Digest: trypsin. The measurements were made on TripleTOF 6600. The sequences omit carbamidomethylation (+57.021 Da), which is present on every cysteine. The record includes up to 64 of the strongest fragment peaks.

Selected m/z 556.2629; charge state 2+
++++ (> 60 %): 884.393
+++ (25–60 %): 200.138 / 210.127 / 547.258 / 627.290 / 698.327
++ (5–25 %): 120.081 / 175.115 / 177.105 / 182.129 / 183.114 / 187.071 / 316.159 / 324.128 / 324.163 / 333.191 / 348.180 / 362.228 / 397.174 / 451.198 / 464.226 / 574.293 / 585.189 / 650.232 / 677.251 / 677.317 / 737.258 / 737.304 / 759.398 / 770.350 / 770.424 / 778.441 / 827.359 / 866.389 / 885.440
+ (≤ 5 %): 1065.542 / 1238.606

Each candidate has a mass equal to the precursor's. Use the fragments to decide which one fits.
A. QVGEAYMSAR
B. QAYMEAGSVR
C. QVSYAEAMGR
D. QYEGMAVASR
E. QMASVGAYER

QVGEAYMSAR, labeled A.

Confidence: 99%
Fragment annotation:
y8+	884.393
p-H2O++	547.258
y5+	627.290
a2+	200.138
y6+	698.327
b2-H2O+	210.127
y4+	464.226
y8-H2O+	866.389
y3-NH3+	316.159
y3+	333.191
b4-NH3+	397.174
y7+	827.359
internal-GE	187.071